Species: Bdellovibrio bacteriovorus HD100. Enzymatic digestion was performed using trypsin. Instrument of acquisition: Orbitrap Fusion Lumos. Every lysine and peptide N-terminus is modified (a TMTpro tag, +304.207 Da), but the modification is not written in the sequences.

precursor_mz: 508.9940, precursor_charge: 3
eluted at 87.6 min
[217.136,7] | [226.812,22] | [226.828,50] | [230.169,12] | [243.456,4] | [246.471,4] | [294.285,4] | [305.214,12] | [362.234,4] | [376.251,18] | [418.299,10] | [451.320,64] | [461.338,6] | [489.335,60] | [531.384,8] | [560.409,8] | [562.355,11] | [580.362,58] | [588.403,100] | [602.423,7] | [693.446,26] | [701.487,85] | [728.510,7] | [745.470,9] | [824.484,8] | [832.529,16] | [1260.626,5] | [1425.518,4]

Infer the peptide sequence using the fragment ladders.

The precursor's neutral mass is 1523.960 Da, given m/z 508.9940 and charge 3+.

From the C-terminus, the y series, with water plus one proton (19.018) as its origin:
y1 451.320: +432.302 = K(+304.21)
y2 580.362: +129.042 = E
y3 693.446: +113.084 = L/I
y4 824.484: +131.038 = M
MH+ exceeds the last y ion by 700.48, corresponding to a gap of unknown composition

b series, N-terminal end first, starting from the mass of a proton (1.007):
b1 376.251: +375.244 = A with the terminal +304.21
b2 489.335: +113.084 = L/I
b3 588.403: +99.068 = V
b4 701.487: +113.084 = L/I
b5 832.529: +131.042 = M
MH+ minus water minus the last b ion: 674.43 = a gap of unknown composition

Peptide matched to the spectrum: ALVLMLEK, computed mass 1523.961 Da. The masses do not tell L from I, so that choice is not read from the ladders.

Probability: 99%
Matched peaks: 451.320 y1; 580.362 y2; 693.446 y3; 824.484 y4; 376.251 b1; 489.335 b2; 588.403 b3; 701.487 b4; 832.529 b5; 562.355 y2-H2O; 461.338 a2; 560.409 a3; 305.214 tag ion